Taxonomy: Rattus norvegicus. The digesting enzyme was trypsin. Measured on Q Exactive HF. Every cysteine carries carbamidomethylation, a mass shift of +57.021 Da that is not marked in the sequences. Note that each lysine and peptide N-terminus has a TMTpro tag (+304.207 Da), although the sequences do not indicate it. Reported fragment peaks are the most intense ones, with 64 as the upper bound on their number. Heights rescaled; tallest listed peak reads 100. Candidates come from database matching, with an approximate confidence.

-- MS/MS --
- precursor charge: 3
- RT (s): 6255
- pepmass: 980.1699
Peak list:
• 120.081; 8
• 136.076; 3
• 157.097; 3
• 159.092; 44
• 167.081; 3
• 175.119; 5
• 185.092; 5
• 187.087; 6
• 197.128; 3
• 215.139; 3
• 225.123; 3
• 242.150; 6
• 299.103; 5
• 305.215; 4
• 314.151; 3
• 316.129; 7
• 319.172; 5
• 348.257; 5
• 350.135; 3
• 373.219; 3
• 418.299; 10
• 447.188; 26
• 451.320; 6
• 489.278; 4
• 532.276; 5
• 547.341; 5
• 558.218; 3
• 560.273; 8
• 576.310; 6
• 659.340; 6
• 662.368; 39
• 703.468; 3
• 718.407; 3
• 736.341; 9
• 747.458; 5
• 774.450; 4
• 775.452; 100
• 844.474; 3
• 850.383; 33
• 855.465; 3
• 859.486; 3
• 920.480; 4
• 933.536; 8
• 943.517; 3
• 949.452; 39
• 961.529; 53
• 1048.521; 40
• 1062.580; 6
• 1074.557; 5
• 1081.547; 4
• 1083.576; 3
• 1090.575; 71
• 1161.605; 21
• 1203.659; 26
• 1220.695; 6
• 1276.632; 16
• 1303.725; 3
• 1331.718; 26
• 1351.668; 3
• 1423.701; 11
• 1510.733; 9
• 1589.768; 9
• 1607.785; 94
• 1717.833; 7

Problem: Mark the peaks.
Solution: {"imm F": 120.081, "int(PS-28)": 157.097, "imm W": 159.092, "int(PS-18)": 167.081, "y1": 175.119, "int(PS)": 185.092, "int(LQ)": 242.150, "whole tag": 305.215, "int(WE)": 316.129, "y3": 319.172, "int(SFD)": 350.135, "b1": 418.299, "int(PSFD)": 447.188, "y5": 489.278, "b2": 547.341, "int(PSFDI)": 560.273, "y6": 576.310, "int(PSFDIV)": 659.340, "b3": 662.368, "y7": 736.341, "a4": 747.458, "b4": 775.452, "y8": 850.383, "a5": 933.536, "b5-18": 943.517, "y9": 949.452, "b5": 961.529, "y10": 1048.521, "a6": 1062.580, "b6": 1090.575, "y11": 1161.605, "b7": 1203.659, "y12": 1276.632, "a8": 1303.725, "b8": 1331.718, "y13": 1423.701, "y14": 1510.733, "y15-18": 1589.768, "y15": 1607.785, "y16-18": 1717.833}

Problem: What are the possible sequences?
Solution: IEDLWELQPSFDIVVNCSGLGSR (firm, 99%)

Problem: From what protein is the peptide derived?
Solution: D-aspartate oxidase (Ddo, D3ZDM7), residues 166 to 188.